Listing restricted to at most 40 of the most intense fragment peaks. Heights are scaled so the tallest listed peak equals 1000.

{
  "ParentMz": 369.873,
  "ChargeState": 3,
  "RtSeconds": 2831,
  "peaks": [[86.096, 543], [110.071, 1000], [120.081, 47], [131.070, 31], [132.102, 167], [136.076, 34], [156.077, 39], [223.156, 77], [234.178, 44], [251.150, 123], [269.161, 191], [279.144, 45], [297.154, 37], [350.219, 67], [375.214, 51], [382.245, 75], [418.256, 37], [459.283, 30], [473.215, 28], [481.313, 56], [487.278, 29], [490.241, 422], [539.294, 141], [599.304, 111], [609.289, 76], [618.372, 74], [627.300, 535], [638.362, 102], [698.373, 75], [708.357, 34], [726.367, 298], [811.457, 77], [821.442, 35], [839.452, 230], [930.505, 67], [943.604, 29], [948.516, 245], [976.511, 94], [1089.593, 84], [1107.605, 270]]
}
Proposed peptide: RAFDHVLHL (99%)
PTMs: none | Molecular formula: C51H78N16O12 | Theoretical neutral mass: 1106.5985 Da | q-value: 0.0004 | Taxon: Homo sapiens | Neutral mass: 1106.597 Da
Fragment annotation: immonium L/I 86.096, immonium H 110.071, immonium F 120.081, y1 132.102, y2-H2O 251.150, y2 269.161, int(HVL) 350.219, b3 375.214, y3 382.245, b4-NH3 473.215, y4 481.313, int(HVLH) 487.278, b4 490.241, a5 599.304, b5-H2O 609.289, y5 618.372, b5 627.300, a6 698.373, b6-H2O 708.357, b6 726.367, a7 811.457, b7-H2O 821.442, b7 839.452, a8 948.516, b8 976.511, precursor 1107.605

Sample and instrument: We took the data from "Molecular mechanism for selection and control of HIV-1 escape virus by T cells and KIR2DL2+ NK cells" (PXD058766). Species listed for the study: Homo sapiens and Human immunodeficiency virus 1. Conditions of this sample: strain: CD4.221-C*12:02; material: B lymphoblastoid cells; treatment: HIV-1 NL4-3 PolV472A infection; genotype: virus Pol V472A mutant; time: 3 days post infection; extract: HLA class I peptides (W6/32 immunoprecipitation); fraction: even fraction pool. The experiment did not involve protease digestion of the sample. Note that the instrument was Q Exactive HF.